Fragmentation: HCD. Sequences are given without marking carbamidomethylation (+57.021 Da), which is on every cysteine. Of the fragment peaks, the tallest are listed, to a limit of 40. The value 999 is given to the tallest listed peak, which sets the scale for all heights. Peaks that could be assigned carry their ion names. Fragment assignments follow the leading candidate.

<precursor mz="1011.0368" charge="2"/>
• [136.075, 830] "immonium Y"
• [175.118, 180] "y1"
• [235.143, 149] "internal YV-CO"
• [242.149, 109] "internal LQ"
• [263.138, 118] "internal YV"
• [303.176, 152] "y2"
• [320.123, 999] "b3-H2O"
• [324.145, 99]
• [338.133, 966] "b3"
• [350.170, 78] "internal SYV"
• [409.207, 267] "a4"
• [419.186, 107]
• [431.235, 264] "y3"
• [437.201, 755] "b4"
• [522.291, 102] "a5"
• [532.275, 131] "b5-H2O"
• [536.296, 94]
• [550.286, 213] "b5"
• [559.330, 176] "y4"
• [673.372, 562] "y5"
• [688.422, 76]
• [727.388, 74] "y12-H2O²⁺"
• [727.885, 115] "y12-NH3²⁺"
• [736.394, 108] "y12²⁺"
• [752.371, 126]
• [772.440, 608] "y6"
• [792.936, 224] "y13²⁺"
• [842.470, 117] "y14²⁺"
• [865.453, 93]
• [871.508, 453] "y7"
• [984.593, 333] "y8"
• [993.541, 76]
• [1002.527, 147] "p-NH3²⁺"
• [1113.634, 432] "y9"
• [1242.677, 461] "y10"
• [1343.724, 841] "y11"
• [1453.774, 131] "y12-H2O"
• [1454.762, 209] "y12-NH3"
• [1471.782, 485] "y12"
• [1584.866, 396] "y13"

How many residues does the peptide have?
Residue count: 17.

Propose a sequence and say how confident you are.
SSYVLQTEELVVNKQQR
How sure: 0.99

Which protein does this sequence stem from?
Semenogelin-2 (SEMG2, Q02383), residues 192 to 208.

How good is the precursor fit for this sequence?
From the calculated m/z, 1011.0367, an error of +0.1 ppm follows.

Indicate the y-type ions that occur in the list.
y1, y2, y3, y4, y5, y6, y7, y8, y9, y10, y11, y12, y13 and y14.